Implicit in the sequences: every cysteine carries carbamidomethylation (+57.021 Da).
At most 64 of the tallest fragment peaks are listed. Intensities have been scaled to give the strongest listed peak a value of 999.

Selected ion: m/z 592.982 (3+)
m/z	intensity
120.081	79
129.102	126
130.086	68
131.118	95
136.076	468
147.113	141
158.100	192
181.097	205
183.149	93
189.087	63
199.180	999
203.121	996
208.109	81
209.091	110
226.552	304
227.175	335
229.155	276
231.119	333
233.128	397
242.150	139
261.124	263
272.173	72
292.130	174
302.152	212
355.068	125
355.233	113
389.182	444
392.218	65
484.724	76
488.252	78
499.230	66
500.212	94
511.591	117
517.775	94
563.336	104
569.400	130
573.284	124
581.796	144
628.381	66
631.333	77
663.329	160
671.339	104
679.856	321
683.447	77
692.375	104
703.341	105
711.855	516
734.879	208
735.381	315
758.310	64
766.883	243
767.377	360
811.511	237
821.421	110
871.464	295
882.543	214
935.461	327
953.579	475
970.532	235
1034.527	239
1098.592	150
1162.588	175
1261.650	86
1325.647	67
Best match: LLQPYQVNEELM(+15.99)RK [firm, 99%]
Chemical formula: C78H129N21O24S; Matched intensity: 51%; Cleavages seen: 10 of 13; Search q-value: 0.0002; Source protein: Ornithine carbamoyltransferase (argF, A0ABX5QQI8); Species: Fervidobacterium changbaicum; Residues whose order the peaks leave open: L11-R13
Identified fragments:
y1-H2O 129.10
y1-NH3 130.09
immonium Y 136.08
y1 147.11
a2 199.18
b2 227.18
b3 355.23
int(QPY) 389.18
int(PYQV) 488.25
y4 563.34
y9-NH3++ 573.28
y9++ 581.80
y5-CH4SO 628.38
y10-CH4SO++ 631.33
y10++ 663.33
y11-CH4SO++ 679.86
y5 692.38
y11-NH3++ 703.34
y11++ 711.86
y12-H2O++ 766.88
y12-NH3++ 767.38
y6 821.42
y7-CH4SO 871.46
y7 935.46
y8-CH4SO 970.53
y8 1034.53
y9-CH4SO 1098.59
y9 1162.59
y10-CH4SO 1261.65
y10 1325.65
Probably mixed in: MVAAGANPILVK/2 at m/z 592.35, with b3 302.15, y5 569.40, y6 683.45, y9 882.54, y10 953.58

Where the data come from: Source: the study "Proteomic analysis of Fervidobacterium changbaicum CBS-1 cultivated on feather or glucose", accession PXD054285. The material is from Fervidobacterium changbaicum. The sample: strain: CBS-1; genome: CP026721. Proteins were subjected to digestion with trypsin. Note that the instrument was Orbitrap Exploris 480.